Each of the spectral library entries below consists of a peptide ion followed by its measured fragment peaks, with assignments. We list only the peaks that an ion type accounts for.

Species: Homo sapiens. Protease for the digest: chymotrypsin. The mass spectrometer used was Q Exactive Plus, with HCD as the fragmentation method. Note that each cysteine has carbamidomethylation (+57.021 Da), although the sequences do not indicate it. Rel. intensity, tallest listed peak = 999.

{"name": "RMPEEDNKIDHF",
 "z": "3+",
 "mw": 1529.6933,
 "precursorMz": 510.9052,
 "data": [[120.081,999,"immonium F"],[110.071,996,"immonium H"],[758.311,711,"b6"],[288.148,575,"b2"],[514.243,551,"b4"],[166.086,507,"y1"],[531.256,384,"y4"],[614.785,352,"b10^2+"],[303.145,339,"y2"],[102.055,321,"immonium E"],[643.285,308,"b5"],[683.314,279,"b11^2+"],[387.200,264,"y6^2+"],[505.231,239,"precursor-17^3+"],[418.171,236,"y3"],[253.092,169,"int DH"],[872.347,157,"b7"],[366.177,133,"int IDH"],[606.269,124,"b10-17^2+"],[260.154,117,"a2"],[378.688,116,"y6-17^2+"],[659.350,115,"y5"],[674.804,114,"b11-17^2+"],[486.248,114,"a4"],[513.245,110,"y4-18"],[504.899,105,"precursor-18^3+"],[548.261,90,"b9-18^2+"],[104.053,81,"immonium M"],[227.102,76,"int PE"],[773.393,72,"y6"],[209.091,69,"int PE-18"],[444.713,68,"y7^2+"]]}
Confidence: 0.99

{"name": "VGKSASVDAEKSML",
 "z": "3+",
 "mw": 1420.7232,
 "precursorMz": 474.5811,
 "data": [[129.102,999,"a2"],[132.102,410,"y1"],[530.293,357,"b6"],[240.134,181,"int EK-18"],[478.269,179,"y4"],[678.348,164,"y6"],[159.076,160,"int SA"],[793.375,156,"y7"],[512.281,150,"b6-18"],[607.312,143,"y5"],[186.123,141,"int GK"],[744.392,107,"b8"],[104.053,96,"immonium M"],[372.698,90,"b8^2+"],[102.055,89,"immonium E"],[187.071,85,"int DA"],[258.144,69,"int EK"],[580.301,65,"b12^2+"],[571.295,59,"b12-18^2+"],[416.213,59,"int AEKS"],[443.263,58,"b5"],[502.300,56,"a6"],[629.359,55,"b7"],[589.304,52,"y5-18"],[285.191,51,"b3"],[316.113,51,"int DAE"]]}
Confidence: 0.99

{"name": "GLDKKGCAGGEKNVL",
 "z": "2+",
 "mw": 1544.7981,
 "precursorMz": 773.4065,
 "data": [[707.859,999,"b14^2+"],[658.325,419,"b13^2+"],[764.897,355,"precursor-17^2+"],[244.129,326,"int DK"],[601.305,287,"b12^2+"],[649.818,271,"b13-17^2+"],[649.320,231,"b13-18^2+"],[630.841,223,"y12^2+"],[1004.486,215,"y10"],[186.124,196,"int KG"],[143.118,182,"a2"],[1073.504,176,"b11"],[214.119,158,"int NV"],[764.401,142,"precursor-18^2+"],[1132.577,140,"y11"],[699.349,136,"b14-17^2+"],[542.330,128,"b5"],[1201.601,120,"b12"],[473.309,109,"y4"],[171.113,91,"b2"],[830.416,86,"b8"],[716.387,80,"y7"],[698.855,75,"b14-18^2+"],[414.235,74,"b4"],[688.356,73,"y13^2+"],[257.197,64,"int KK"],[599.347,61,"b6"],[286.140,57,"b3"],[759.384,54,"b7"],[396.227,47,"b4-18"],[537.259,47,"b11^2+"],[342.216,46,"int KNV"],[787.430,46,"y8"]]}
Confidence: 0.99